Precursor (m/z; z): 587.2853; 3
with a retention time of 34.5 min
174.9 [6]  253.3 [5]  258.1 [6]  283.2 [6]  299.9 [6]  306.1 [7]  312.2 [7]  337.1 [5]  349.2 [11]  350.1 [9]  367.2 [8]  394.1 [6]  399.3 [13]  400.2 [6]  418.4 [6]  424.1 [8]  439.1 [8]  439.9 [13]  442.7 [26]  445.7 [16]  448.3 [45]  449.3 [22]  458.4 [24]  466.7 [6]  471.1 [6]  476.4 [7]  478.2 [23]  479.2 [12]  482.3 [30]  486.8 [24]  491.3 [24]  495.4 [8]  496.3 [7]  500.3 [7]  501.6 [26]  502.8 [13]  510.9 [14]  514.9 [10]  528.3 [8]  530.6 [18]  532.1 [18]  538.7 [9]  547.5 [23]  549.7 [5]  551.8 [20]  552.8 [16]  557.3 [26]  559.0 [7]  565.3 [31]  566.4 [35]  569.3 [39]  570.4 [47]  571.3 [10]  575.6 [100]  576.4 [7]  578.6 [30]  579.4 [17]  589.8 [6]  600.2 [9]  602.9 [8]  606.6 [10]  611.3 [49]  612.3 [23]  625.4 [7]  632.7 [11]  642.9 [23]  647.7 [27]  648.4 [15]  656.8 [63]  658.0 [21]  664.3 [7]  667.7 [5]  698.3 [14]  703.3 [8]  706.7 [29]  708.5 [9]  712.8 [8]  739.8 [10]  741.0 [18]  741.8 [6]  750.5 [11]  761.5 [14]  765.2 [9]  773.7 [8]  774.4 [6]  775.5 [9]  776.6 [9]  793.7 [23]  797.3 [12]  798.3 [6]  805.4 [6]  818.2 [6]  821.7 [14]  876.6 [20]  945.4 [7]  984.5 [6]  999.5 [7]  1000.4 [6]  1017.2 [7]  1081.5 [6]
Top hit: LHQVSPVDSGEYVC[Propionamide]R, probability 90%
Elemental formula: C75H118N22O25S
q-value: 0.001
Precursor neutral mass: 1758.834 Da
Interpreted peaks:
283.2: b5^2+
349.2: y2
399.3: y6^2+
442.7: y7^2+
448.3: y3
478.2: b4
482.3: b9^2+
500.3: y8^2+
510.9: b10^2+
565.3: b5
566.4: b11-18^2+
575.6: b11^2+
611.3: y4
612.3: y4 M+1
656.8: b12^2+
706.7: b13^2+
761.5: b7
793.7: b14^2+
797.3: y6
798.3: y6 M+1
876.6: b8
999.5: y8

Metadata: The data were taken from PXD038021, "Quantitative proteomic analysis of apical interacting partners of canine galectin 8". The biological source of the sample is Canis lupus familiaris. The sample: treatment: GST-galectin 8 pull-down; extract: apical biotinylation and two-step affinity purification. Proteins were proteolysed with trypsin. These are CID spectra acquired on LTQ Orbitrap Elite. Expect fragment mass errors of up to 0.5 m/z.